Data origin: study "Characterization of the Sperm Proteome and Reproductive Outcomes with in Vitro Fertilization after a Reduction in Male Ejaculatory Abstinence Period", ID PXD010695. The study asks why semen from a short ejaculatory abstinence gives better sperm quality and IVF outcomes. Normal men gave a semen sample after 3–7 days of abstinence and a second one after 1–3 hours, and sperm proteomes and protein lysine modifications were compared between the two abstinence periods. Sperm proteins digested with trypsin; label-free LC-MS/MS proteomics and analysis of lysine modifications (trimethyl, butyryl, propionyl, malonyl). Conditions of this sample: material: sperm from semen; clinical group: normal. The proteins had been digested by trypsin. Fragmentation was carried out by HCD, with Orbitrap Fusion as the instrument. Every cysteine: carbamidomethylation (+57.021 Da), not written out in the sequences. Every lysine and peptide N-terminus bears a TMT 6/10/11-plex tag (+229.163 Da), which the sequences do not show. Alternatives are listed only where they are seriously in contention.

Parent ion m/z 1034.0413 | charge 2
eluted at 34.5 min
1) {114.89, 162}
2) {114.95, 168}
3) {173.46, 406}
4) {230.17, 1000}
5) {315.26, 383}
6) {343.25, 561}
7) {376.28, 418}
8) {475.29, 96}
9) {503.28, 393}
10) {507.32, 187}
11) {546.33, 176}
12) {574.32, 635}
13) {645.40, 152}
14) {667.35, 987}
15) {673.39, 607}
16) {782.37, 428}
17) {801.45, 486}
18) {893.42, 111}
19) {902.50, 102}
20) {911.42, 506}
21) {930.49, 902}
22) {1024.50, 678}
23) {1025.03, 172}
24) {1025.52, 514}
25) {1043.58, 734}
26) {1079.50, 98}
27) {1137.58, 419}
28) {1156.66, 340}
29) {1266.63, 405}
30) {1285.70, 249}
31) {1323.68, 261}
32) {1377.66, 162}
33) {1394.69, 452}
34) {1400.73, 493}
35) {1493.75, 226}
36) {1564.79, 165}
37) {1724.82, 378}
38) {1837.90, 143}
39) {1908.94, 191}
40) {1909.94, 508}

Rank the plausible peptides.
ICAVQEIIEDCMK (prob. 99%)

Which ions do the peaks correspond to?
230.17 [intact tag] | 315.26 [a1] | 343.25 [b1] | 376.28 [y1] | 475.29 [a2] | 503.28 [b2] | 507.32 [y2] | 546.33 [a3] | 574.32 [b3] | 645.40 [a4] | 667.35 [y3] | 673.39 [b4] | 782.37 [y4] | 801.45 [b5] | 902.50 [a6] | 911.42 [y5] | 930.49 [b6] | 1024.50 [y6] | 1025.03 [precursor-H2O++] | 1025.52 [precursor-NH3++] | 1043.58 [b7] | 1137.58 [y7] | 1156.66 [b8] | 1266.63 [y8] | 1285.70 [b9] | 1377.66 [y9-NH3] | 1394.69 [y9] | 1400.73 [b10] | 1493.75 [y10] | 1564.79 [y11] | 1724.82 [y12]

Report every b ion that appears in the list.
b1, b2, b3, b4, b5, b6, b7, b8, b9 and b10.

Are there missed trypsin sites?
No.

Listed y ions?
y1, y2, y3, y4, y5, y6, y7, y8, y9, y10, y11 and y12.

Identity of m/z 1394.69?
m/z 1394.69 represents y9, namely the last 9 residues (QEIIEDCMK), charge 1+.